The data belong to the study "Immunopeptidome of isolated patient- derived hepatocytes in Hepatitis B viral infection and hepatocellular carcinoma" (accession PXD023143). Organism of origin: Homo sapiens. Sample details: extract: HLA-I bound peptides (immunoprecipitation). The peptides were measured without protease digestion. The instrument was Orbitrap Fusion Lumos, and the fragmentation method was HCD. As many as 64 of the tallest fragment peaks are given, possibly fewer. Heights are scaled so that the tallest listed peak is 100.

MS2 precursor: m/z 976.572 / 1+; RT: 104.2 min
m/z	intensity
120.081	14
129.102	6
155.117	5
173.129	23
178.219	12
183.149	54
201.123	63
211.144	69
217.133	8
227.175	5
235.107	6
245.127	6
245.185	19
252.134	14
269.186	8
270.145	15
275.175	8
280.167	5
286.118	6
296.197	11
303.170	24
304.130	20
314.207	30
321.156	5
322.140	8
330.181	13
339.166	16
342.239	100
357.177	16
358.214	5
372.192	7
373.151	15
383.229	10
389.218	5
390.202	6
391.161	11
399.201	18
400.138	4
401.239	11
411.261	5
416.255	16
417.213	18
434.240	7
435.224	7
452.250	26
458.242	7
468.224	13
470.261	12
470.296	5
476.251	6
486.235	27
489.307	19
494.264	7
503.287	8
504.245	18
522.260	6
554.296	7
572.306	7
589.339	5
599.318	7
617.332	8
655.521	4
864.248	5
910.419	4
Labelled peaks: y2 +LL = 245.185; y3 +P = 342.239; y4 +F = 489.307; b2 +SL = 201.123; b3 +I = 314.207; b4 +S = 401.239; y2-H2O = 227.175; b4-H2O = 383.229; b5-H2O = 470.261; b6-H2O = 617.332; a2 = 173.129; int(SSF-H2O) = 304.130; int(SSF) = 322.140; int(FPL) = 358.214; int(ISSF) = 435.224; immonium F = 120.081
Candidate peptides:
* SLISSFPLL 99%
Modified residues: none | Explained intensity: 38% | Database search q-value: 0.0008 | Neutral mass: 975.565 Da